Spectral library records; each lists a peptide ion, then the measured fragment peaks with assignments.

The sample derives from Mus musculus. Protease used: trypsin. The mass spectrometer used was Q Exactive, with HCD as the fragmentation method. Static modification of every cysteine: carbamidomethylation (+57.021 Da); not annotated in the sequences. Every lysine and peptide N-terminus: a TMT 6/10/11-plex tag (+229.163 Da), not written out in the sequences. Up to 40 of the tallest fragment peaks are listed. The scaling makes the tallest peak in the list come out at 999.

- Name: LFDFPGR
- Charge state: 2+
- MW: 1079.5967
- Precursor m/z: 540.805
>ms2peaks
| 110.071 | 208 |,
| 112.087 | 100 | R-NH3 immonium,
| 115.087 | 68 |,
| 116.071 | 70 |,
| 120.081 | 468 | F immonium,
| 136.076 | 73 |,
| 155.081 | 77 | int. PG,
| 158.092 | 137 | y1-NH3,
| 172.108 | 134 |,
| 173.149 | 52 |,
| 175.119 | 490 | y1,
| 186.153 | 52 |,
| 188.159 | 56 |,
| 212.103 | 43 |,
| 215.113 | 64 | y2-NH3,
| 230.170 | 754 | tag ion,
| 235.119 | 44 |,
| 248.180 | 156 |,
| 269.160 | 104 |,
| 312.166 | 362 | y3-NH3,
| 315.259 | 180 | a1,
| 329.193 | 176 | y3,
| 343.254 | 267 | b1,
| 376.275 | 109 |,
| 458.254 | 50 |,
| 459.232 | 101 | y4-NH3,
| 476.261 | 939 | y4,
| 490.321 | 188 | b2,
| 533.365 | 46 |,
| 601.349 | 66 |,
| 605.348 | 999 | b3,
| 724.421 | 85 | a4,
| 738.354 | 101 | y6,
| 752.416 | 187 | b4,
| 851.439 | 52 |,
| 908.458 | 46 |,
| 922.474 | 59 |,
| 923.474 | 126 |,
| 925.485 | 117 |,
| 926.483 | 135 |
Confidence in the match: 99%

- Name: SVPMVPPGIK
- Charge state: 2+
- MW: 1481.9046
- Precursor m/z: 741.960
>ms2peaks
| 173.149 | 73 |,
| 175.118 | 43 |,
| 176.159 | 49 |,
| 186.152 | 38 |,
| 188.159 | 45 |,
| 201.105 | 74 | int. PM-CO,
| 229.100 | 183 | int. PM,
| 230.170 | 625 | tag ion,
| 248.180 | 62 |,
| 252.134 | 46 | int. PPG,
| 289.207 | 175 | a1,
| 299.191 | 70 |,
| 317.201 | 999 | b1,
| 322.220 | 68 |,
| 328.168 | 94 | int. VPM,
| 329.238 | 40 |,
| 337.222 | 67 |,
| 365.217 | 83 | int. PPGI,
| 370.264 | 51 |,
| 370.746 | 192 | y5++,
| 376.275 | 423 | y1,
| 383.228 | 44 |,
| 388.275 | 541 | a2,
| 398.259 | 118 | b2-H2O,
| 416.270 | 874 | b2,
| 489.359 | 90 | y2,
| 513.323 | 63 | b3,
| 546.380 | 233 | y3,
| 582.359 | 47 |,
| 583.358 | 81 |,
| 585.370 | 73 |,
| 586.366 | 79 |,
| 616.367 | 168 | a4,
| 643.432 | 540 | y4,
| 644.362 | 582 | b4,
| 688.432 | 39 |,
| 715.436 | 249 |,
| 722.474 | 42 |,
| 839.553 | 85 | y6,
| 1067.645 | 210 | y8
Confidence in the match: 99%

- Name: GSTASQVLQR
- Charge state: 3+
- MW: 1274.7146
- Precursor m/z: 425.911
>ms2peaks
| 101.071 | 383 | Q immonium,
| 105.066 | 187 |,
| 110.072 | 103 |,
| 112.087 | 142 | R-NH3 immonium,
| 116.071 | 164 |,
| 158.092 | 221 | y1-NH3,
| 159.091 | 102 |,
| 175.119 | 932 | y1,
| 183.113 | 101 |,
| 216.098 | 209 | int. SQ,
| 220.128 | 99 |,
| 230.170 | 241 | tag ion,
| 242.150 | 115 | int. LQ,
| 248.181 | 495 |,
| 268.140 | 97 |,
| 269.124 | 118 |,
| 286.151 | 272 | y2-NH3,
| 287.191 | 102 | b1,
| 303.177 | 334 | y2,
| 316.681 | 120 |,
| 333.188 | 283 |,
| 366.196 | 136 |,
| 374.223 | 308 | b2,
| 399.235 | 108 | y3-NH3,
| 416.261 | 900 | y3,
| 431.245 | 138 |,
| 447.276 | 285 | a3,
| 457.260 | 479 | b3-H2O,
| 471.786 | 114 |,
| 475.271 | 999 | b3,
| 515.330 | 728 | y4,
| 518.314 | 267 | a4,
| 546.308 | 627 | b4,
| 615.330 | 270 | b5-H2O,
| 626.361 | 254 | y5-NH3,
| 633.339 | 190 | b5,
| 643.388 | 171 | y5,
| 650.367 | 93 |,
| 730.420 | 124 | y6,
| 761.398 | 179 | b6
Confidence in the match: 99%

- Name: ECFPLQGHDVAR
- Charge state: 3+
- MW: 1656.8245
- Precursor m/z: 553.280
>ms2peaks
| 100.040 | 66 |,
| 101.071 | 174 | Q immonium,
| 102.055 | 140 | E immonium,
| 110.071 | 714 | H immonium,
| 115.087 | 64 |,
| 116.017 | 72 |,
| 120.081 | 624 | F immonium,
| 133.043 | 74 | C(cam) immonium,
| 136.076 | 187 |,
| 146.081 | 122 |,
| 158.092 | 76 | y1-NH3,
| 159.092 | 64 |,
| 173.092 | 77 |,
| 175.119 | 351 | y1,
| 183.149 | 72 |,
| 195.087 | 78 | int. GH,
| 201.087 | 67 |,
| 230.170 | 364 | tag ion,
| 248.180 | 999 |,
| 259.165 | 73 |,
| 288.203 | 186 |,
| 299.158 | 70 | y5++,
| 344.212 | 85 |,
| 345.224 | 190 | y3,
| 358.228 | 110 |,
| 359.212 | 126 | b1,
| 376.275 | 180 |,
| 392.564 | 71 |,
| 392.898 | 82 |,
| 460.251 | 106 | y4,
| 491.248 | 65 | a2,
| 519.243 | 504 | b2,
| 525.297 | 72 |,
| 597.310 | 72 | y5,
| 638.316 | 239 | a3,
| 644.360 | 65 |,
| 654.331 | 228 | y6,
| 666.311 | 519 | b3,
| 765.363 | 113 | y7-NH3,
| 782.389 | 105 | y7
Confidence in the match: 99%